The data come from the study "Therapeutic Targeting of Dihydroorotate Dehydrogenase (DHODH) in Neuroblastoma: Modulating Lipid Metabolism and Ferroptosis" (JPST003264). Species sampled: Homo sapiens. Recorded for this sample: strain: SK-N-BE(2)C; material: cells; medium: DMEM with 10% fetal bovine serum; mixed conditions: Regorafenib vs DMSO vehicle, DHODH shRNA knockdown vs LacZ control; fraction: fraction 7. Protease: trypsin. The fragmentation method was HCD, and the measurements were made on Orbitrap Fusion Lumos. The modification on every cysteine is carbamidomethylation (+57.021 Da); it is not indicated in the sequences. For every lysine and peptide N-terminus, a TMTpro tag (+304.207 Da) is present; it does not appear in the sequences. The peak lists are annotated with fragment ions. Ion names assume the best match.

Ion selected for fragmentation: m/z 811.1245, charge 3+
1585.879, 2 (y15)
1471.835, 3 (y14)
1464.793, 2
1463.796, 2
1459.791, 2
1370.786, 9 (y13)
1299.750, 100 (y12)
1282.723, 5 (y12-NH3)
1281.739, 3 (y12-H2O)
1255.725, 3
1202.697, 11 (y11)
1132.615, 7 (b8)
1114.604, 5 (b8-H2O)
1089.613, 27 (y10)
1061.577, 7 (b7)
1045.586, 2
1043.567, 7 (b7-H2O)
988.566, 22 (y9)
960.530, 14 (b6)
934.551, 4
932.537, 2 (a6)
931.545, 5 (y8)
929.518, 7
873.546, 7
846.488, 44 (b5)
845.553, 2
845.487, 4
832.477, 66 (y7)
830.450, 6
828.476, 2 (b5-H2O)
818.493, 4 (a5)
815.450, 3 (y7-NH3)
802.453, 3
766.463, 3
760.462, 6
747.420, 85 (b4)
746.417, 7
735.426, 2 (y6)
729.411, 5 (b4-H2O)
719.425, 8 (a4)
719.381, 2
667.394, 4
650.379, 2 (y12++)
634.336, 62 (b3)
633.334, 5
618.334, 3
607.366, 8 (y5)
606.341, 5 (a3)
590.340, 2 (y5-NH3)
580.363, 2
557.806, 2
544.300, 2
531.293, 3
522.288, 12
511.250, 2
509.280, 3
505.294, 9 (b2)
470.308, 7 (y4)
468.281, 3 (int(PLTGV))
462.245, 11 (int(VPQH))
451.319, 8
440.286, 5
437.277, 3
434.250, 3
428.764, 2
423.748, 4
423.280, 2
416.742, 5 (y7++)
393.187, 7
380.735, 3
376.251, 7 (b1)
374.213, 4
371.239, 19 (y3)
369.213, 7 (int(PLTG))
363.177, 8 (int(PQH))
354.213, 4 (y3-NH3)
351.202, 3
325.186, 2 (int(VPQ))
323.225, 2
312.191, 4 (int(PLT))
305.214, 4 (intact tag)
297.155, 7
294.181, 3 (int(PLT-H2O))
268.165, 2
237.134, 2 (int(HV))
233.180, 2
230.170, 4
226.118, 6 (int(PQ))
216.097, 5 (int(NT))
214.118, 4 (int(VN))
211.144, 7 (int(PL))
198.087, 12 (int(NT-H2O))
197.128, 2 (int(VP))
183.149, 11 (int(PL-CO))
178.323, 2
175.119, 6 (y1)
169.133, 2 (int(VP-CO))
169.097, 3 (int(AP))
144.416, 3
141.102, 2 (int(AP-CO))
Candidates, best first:
  AEELVNTAPLTGVPQHVPVR 99%
Precursor error: -1.6 ppm
Intensity explained: 81%
Bond coverage: 18 of 19
Protein: Transmembrane protein 132A (TMEM132A, Q24JP5)
Taxon: Homo sapiens
Precursor neutral mass: 2430.352 Da
Residues the ladder does not order: P18-V19